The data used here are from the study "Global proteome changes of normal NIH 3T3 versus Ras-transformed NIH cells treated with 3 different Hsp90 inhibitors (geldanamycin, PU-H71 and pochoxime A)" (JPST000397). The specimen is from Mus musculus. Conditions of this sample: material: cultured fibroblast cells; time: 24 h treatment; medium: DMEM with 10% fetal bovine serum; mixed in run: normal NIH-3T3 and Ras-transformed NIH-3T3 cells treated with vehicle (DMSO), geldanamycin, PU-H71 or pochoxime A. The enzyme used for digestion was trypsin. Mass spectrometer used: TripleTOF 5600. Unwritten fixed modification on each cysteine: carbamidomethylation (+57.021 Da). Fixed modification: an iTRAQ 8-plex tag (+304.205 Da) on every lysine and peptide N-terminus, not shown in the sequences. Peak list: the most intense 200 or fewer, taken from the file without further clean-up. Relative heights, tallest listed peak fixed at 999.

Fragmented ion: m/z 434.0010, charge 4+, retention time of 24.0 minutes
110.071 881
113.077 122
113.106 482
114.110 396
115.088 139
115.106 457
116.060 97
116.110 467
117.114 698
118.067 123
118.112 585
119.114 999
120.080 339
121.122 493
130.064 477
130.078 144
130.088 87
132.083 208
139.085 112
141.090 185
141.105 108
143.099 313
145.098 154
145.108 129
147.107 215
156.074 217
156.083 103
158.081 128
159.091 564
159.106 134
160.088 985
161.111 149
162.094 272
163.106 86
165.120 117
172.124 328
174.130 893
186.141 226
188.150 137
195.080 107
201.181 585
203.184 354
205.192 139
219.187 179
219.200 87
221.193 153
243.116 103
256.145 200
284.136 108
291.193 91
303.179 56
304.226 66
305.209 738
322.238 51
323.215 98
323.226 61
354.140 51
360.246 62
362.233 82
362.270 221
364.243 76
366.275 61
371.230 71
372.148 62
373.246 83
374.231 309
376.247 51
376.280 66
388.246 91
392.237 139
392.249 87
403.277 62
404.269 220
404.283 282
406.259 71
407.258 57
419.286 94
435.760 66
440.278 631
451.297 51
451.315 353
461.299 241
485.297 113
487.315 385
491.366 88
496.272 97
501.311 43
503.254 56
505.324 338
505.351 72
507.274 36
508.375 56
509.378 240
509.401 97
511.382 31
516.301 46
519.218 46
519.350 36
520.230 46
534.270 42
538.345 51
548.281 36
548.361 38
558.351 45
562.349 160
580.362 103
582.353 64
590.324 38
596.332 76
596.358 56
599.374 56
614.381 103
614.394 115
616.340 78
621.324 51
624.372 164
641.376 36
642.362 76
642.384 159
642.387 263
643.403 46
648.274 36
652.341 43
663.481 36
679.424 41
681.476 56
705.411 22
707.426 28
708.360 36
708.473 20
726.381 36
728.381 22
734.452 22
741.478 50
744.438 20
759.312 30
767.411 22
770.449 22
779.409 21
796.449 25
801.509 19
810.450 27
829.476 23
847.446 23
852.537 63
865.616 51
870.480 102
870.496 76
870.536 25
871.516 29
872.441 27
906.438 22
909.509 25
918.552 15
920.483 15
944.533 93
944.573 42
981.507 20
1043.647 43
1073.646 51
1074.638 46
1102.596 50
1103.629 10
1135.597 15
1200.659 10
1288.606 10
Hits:
#1 VTHVEPWEK: 99%
Modified residues: only the fixed ones
Chemical formula: C66[13C]14H125N19[15N]2O21
Error: -1.2 ppm
Share of listed intensity explained: 35%
Protein's organism: Mus musculus
Residues the ladder does not order: P6-W7
Assignments: 110.071: H immonium, 113.106: reporter ion, 114.110: reporter ion, 115.106: reporter ion, 116.110: reporter ion, 117.114: reporter ion, 118.112: reporter ion, 119.114: reporter ion, 121.122: reporter ion, 159.091: W immonium, 362.233: b4-H2O(2+), 371.230: b4(2+), 376.280: a1, 404.283: b1, 435.760: b5(2+), 451.315: y1, 487.315: b2-H2O, 505.324: b2, 562.349: y2-H2O, 580.362: y2, 614.394: a3, 624.372: b3-H2O, 642.387: b3, 870.496: b5, 1135.597: b7-H2O